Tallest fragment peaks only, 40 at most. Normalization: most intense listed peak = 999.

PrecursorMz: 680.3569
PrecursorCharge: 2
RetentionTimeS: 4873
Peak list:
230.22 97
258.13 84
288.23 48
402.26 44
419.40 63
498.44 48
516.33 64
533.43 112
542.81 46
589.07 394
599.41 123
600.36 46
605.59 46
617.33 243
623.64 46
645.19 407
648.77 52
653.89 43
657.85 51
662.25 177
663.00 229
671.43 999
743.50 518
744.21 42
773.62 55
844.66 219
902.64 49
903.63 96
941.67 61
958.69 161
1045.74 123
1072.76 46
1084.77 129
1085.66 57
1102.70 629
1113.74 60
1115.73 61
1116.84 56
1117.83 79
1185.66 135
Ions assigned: 288.23 (y(2)) | 419.40 (y(3)) | 533.43 (y(4)) | 743.50 (y(6)) | 844.66 (y(7)) | 958.69 (y(8)) | 1045.74 (y(9)) | 1102.70 (y(10)) | 258.13 (b(2)) | 617.33 (b(6)) | 1072.76 (b(10)) | 1185.66 (b(11)) | 1084.77 (y(10)-H2O) | 498.44 (b(5)-H2O) | 599.41 (b(6)-H2O) | 230.22 (a(2)) | 671.43 (precursor-H2O++)
Candidates:
1) [Carbamidomethyl]-SLGSNTPINMIR	0.60
Precursor neutral mass: 1358.699 Da

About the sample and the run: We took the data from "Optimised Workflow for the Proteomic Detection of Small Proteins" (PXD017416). Organism(s): Bacillus subtilis subsp. subtilis str. 168. The sample: strain: 168 trp+; material: cells; extract: trypsin digest; method: LTQ Orbitrap Elite, CID. Cleavage enzyme: trypsin. Fragmentation type: CID. The fragment scans are low resolution (about ±0.5 m/z).